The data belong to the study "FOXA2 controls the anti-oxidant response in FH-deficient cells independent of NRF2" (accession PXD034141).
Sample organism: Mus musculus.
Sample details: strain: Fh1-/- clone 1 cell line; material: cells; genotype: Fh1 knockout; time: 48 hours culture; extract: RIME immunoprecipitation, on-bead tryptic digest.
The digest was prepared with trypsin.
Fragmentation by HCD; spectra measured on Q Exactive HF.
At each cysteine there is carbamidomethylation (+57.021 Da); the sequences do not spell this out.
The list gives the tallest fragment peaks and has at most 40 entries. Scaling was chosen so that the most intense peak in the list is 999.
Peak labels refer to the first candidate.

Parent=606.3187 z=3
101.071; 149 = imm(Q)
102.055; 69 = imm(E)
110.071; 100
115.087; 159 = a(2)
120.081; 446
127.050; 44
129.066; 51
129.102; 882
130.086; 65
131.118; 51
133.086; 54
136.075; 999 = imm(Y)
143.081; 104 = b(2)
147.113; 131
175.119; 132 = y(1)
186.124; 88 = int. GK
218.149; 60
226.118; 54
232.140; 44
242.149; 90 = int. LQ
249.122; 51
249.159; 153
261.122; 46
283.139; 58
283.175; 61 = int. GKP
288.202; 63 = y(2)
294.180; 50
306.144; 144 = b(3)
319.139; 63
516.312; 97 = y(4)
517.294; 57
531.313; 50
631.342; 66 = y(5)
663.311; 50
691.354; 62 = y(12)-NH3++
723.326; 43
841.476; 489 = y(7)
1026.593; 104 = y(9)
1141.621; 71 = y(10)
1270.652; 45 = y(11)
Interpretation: AAYLQEN(deam)GKPLDEVLR
Confidence in the match: 98%
Alternatives: none in contention
Modified residues: deamidation on N7 | Elemental formula: C80H129N21O27 | Theoretical neutral mass: 1815.9367 Da | Intensity explained: 53% | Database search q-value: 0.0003 | Organism: Mus musculus | Observed mass: 1815.934 Da | Residues whose order the peaks leave open: L4-Q5, G8-K9, P10-L11, E13-V14